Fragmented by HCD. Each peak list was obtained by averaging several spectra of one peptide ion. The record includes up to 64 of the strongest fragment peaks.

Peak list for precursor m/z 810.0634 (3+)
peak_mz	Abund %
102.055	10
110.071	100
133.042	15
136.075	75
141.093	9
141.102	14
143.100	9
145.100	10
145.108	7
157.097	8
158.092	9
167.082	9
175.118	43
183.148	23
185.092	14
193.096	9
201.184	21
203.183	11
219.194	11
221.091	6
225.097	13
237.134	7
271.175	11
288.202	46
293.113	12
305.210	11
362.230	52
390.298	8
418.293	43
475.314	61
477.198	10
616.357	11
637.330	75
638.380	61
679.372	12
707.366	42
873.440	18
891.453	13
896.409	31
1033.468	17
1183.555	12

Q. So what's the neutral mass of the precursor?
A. (m/z − 1.00728) × 3 = 2427.168 Da.

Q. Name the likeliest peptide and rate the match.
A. [iTRAQ8plex]-IEC[Carbamidomethyl]PSYELVHSGN[Deamidated]GYEIR - near certain, 99%

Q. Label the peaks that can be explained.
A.
102.055: immonium E
110.071: immonium H
133.042: immonium C(cam)
136.075: immonium Y
157.097: internal PS-CO
158.092: y1-NH3
167.082: internal PS-H2O
175.118: y1
185.092: internal PS
193.096: internal GY-CO
221.091: internal GY
225.097: internal HS
237.134: internal VH
271.175: y2-NH3
288.202: y2
293.113: internal YE
305.210: tag ion
390.298: a1
418.293: b1
477.198: internal PSYE
637.330: y5
679.372: a3
707.366: b3
873.440: b5-H2O
891.453: b5
896.409: y8
1033.468: y9
1183.555: b7

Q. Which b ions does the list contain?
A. b1, b3, b5 and b7.

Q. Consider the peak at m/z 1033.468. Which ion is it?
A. mz=1033.468; ion=y9; description=the last 9 residues (HSGNGYEIR), charge 1+